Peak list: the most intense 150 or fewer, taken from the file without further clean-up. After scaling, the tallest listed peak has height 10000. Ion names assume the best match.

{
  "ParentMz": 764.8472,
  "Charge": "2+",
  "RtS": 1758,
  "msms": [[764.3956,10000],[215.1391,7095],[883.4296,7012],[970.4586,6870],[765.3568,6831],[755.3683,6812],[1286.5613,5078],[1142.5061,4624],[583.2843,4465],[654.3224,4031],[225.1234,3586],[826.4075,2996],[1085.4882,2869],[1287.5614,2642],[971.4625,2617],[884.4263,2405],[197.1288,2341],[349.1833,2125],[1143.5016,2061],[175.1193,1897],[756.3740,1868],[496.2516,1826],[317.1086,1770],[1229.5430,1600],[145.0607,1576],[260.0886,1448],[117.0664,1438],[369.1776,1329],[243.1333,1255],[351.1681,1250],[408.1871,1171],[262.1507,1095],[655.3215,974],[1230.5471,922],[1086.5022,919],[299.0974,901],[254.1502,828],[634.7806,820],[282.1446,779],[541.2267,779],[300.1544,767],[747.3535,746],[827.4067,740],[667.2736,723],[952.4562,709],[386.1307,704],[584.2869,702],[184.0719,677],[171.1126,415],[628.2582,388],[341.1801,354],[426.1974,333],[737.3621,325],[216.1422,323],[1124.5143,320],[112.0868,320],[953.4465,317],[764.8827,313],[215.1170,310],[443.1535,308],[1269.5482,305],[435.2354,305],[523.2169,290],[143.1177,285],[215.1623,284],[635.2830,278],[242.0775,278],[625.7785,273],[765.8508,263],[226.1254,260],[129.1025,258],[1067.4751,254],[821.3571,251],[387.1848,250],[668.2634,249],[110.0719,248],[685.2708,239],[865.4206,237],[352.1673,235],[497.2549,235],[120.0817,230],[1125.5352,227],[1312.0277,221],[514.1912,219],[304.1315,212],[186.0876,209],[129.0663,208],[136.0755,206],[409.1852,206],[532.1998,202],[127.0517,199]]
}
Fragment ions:
ion	m/z
y1	175.1193
y2	262.1507
y3	349.1833
y4	496.2516
y5	583.2843
y6	654.3224
y7	755.3683
y8	826.4075
y9	883.4296
y10	970.4586
y11	1085.4882
y12	1142.5061
y13	1229.5430
y14	1286.5613
b2	243.1333
b3	300.1544
b4	387.1848
y7-H2O	737.3621
y9-H2O	865.4206
y10-H2O	952.4562
y11-H2O	1067.4751
y14-NH3	1269.5482
y14-H2O++	634.7806
b2-H2O	225.1234
b3-H2O	282.1446
b4-H2O	369.1776
b5-H2O	426.1974
b6-H2O	541.2267
b7-H2O	628.2582
b8-H2O	685.2708
a2	215.1391
internal GS-CO	117.0664
internal GS-H2O	127.0517
internal GA	129.0663
internal LG-CO	143.1177
internal GS	145.0607
internal LG	171.1126
internal SGD-H2O	242.0775
internal SGD	260.0886
internal GSGD	317.1086
imm. R-NH3	112.0868
imm. F	120.0817
a2 13C	216.1422
b2-H2O 13C	226.1254
y4 13C	497.2549
y5 13C	584.2869
y14-H2O++ 13C	635.2830
y6 13C	655.3215
y7 13C	756.3740
y8 13C	827.4067
y9 13C	884.4263
y10 13C	971.4625
y12 13C	1143.5016
y13 13C	1230.5471
y14 13C	1287.5614
Leading candidate: ELGSGDSGATASFSSR (prob. 99%)
Modified residues: none
Theoretical neutral mass: 1527.6801 Da
Explained intensity: 74%
Cleavages seen: 14 of 15
From protein: Permease component of branched-chain amino acid transport system (FRAAL1485, Q0RQN2)
Residues whose order the peaks leave open: E1-L2

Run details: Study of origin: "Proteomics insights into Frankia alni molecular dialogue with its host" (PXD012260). The sample material stems from Frankia alni ACN14a. Sample details: strain: ACN14a. The proteins had been digested by trypsin. Spectra from Q Exactive.